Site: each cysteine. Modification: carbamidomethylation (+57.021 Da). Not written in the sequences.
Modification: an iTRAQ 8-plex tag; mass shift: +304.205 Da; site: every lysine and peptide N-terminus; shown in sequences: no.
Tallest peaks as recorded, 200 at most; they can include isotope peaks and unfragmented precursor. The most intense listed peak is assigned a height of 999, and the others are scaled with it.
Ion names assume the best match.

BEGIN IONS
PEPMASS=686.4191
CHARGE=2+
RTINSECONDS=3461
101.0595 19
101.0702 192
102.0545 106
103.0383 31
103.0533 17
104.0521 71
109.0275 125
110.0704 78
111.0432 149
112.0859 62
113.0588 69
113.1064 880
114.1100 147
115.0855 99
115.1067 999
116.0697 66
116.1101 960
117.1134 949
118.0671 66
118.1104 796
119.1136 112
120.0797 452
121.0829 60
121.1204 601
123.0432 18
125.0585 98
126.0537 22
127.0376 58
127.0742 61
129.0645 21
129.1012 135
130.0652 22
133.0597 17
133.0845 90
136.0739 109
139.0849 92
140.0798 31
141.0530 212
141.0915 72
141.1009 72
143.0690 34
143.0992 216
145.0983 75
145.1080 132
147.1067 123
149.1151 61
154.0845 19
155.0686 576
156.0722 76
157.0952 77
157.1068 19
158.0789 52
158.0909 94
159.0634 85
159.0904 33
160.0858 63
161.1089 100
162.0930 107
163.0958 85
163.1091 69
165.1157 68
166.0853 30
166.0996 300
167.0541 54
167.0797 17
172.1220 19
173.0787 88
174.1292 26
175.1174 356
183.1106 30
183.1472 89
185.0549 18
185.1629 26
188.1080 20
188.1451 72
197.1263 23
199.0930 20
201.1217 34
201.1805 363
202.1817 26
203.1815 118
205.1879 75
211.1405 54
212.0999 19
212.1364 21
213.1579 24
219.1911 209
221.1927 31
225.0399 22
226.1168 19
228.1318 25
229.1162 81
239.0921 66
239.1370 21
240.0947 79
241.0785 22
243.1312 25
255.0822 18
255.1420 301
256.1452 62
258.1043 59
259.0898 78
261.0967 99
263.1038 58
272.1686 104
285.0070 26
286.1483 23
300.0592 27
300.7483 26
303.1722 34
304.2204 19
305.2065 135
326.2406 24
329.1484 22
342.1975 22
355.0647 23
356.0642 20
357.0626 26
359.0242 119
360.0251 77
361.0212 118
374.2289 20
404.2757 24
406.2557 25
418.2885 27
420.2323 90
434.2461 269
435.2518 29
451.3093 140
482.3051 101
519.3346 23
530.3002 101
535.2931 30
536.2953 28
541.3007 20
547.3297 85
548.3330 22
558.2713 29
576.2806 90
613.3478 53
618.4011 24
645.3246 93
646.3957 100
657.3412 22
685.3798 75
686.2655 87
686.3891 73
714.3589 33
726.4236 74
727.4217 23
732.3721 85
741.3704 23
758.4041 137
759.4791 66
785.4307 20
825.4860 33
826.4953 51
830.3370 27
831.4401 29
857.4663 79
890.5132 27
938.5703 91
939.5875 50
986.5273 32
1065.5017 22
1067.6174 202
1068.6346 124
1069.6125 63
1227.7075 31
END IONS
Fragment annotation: 175.1174 y1+ +R | 272.1686 y2+ +P | 482.3051 y4+ +PL | 613.3478 y5+ +M | 726.4236 y6+ +L | 825.4860 y7+ +V | 938.5703 y8+ +L | 434.2461 b1+ +E | 547.3297 b2+ +L | 646.3957 b3+ +V | 759.4791 b4+ +L | 890.5132 b5+ +M | 157.1068 y1-H2O+ | 158.0909 y1-NH3+ | 255.1420 y2-NH3+ | 406.2557 a1+ | 519.3346 a2+ | 618.4011 a3+ | 102.0545 imm. E | 104.0521 imm. M | 112.0859 imm. R-NH3 | 305.2065 cleaved tag | 113.1064 reporter ion | 114.1100 reporter ion | 115.1067 reporter ion | 116.1101 reporter ion | 117.1134 reporter ion | 118.1104 reporter ion | 119.1136 reporter ion | 121.1204 reporter ion | 256.1452 y2-NH3+ isotope | 435.2518 b1+ isotope | 548.3330 b2+ isotope | 727.4217 y6+ isotope
Peptide call: ELVLMPLPR
P(correct): 0.99
Chemical formula: C56[13C]7H110N15[15N]O15S | Calculated mass: 1370.8262 Da | Precursor mass error: -1.9 ppm | Source protein: Terribly reduced optic lobes, isoform BD (trol, A0ACD4DAU3) | Residues: 3365-3373 | Organism: Drosophila melanogaster | Residues the ladder does not order: P6-L7

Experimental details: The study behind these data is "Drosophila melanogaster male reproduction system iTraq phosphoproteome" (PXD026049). The biological source of the sample is Drosophila melanogaster. Sample conditions: material: male reproductive system (testis, accessory gland, ejaculatory duct, ejaculatory bulb); extract: TiO2 phosphopeptide enrichment; mixed conditions: Wolbachia wMel-infected and uninfected males, 3 replicates each. Digestion enzyme: trypsin. The fragmentation method was HCD, and the measurements were made on Q Exactive HF.